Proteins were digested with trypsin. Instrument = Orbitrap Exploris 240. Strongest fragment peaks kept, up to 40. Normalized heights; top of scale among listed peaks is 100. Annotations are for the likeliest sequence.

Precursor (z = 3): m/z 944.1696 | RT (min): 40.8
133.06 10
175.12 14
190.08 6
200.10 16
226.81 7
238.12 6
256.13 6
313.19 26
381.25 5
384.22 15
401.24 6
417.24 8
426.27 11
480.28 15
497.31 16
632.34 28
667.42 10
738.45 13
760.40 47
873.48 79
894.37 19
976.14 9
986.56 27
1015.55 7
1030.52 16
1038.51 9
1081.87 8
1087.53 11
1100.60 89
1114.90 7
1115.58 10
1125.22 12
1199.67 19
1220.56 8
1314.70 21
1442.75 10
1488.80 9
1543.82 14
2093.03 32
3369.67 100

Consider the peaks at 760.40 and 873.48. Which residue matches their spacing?
The gap comes to 113.08. The residue that fits is leucine or isoleucine (L/I), residue mass 113.08.

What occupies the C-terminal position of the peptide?
Residue: arginine (R).

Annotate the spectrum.
ion	m/z
y1	175.12
y3	417.24
y5	632.34
y6	760.40
y7	873.48
y8	986.56
y9	1100.60
y10	1199.67
y11	1314.70
y12	1442.75
y13	1543.82
y18	2093.03
b2	200.10
b3	313.19
b4	426.27
b5	497.31
b7	667.42
b8	738.45
y18-17(2+)	1038.51
b5-17	480.28
internal PGT-18	238.12
internal PGT	256.13

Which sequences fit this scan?
QAILALGAPGTFM(+15.99)TQDVNIIQSQIER
Conf.: fairly high
Competing matches: QAILALGAP(+15.99)GTFMTQDVNIIQSQIER (very low)

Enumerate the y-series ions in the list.
y1, y3, y5, y6, y7, y8, y9, y10, y11, y12, y13 and y18.

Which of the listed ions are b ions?
b2, b3, b4, b5, b7 and b8.

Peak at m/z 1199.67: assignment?
The peak at m/z 1199.67 comes from y10, that is, the last 10 residues (VNIIQSQIER), charge 1+.

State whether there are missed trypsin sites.
No.